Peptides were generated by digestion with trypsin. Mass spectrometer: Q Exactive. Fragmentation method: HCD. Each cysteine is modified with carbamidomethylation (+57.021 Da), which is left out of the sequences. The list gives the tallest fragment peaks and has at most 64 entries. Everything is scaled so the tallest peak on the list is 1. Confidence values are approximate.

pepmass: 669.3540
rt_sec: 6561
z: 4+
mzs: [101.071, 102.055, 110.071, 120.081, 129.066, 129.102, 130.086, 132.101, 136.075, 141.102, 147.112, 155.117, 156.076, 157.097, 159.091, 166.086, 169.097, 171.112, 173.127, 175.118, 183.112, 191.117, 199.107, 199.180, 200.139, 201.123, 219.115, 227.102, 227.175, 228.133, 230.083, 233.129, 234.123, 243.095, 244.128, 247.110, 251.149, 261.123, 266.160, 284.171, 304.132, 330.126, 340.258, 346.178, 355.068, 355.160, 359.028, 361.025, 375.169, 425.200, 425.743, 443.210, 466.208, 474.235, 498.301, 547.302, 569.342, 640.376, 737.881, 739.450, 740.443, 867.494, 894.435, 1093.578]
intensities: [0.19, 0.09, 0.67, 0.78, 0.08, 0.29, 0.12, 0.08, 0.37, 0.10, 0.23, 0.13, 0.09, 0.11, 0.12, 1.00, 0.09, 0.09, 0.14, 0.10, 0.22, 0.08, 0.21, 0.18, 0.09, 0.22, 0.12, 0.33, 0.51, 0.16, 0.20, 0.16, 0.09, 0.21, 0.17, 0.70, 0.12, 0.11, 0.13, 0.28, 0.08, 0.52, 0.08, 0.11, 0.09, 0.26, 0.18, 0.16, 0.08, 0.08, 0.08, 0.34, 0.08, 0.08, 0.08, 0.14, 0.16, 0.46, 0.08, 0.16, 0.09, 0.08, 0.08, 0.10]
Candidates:
  VM(ox)VGAIDVATHQIETPEQVAATLHK	very likely
Elemental formula: C116H192N32O38S
Bond coverage: 11 of 24
Measured neutral mass: 2673.387 Da
Fragment annotation: 101.071 = imm. Q | 102.055 = imm. E | 110.071 = imm. H | 129.102 = y1-H2O | 130.086 = y1-NH3 | 147.112 = y1 | 183.112 = b2-CH4SO | 219.115 = a2 | 228.133 = internal-VGA | 244.128 = internal-AAT | 247.110 = b2 | 266.160 = y2-H2O | 284.171 = y2 | 304.132 = internal-M(ox)VG | 346.178 = b3 | 355.160 = internal-PEQ | 375.169 = internal-M(ox)VGA | 425.743 = y8-NH3^2+ | 474.235 = b5 | 498.301 = y4 | 547.302 = y10^2+ | 569.342 = y5 | 640.376 = y6 | 739.450 = y7 | 867.494 = y8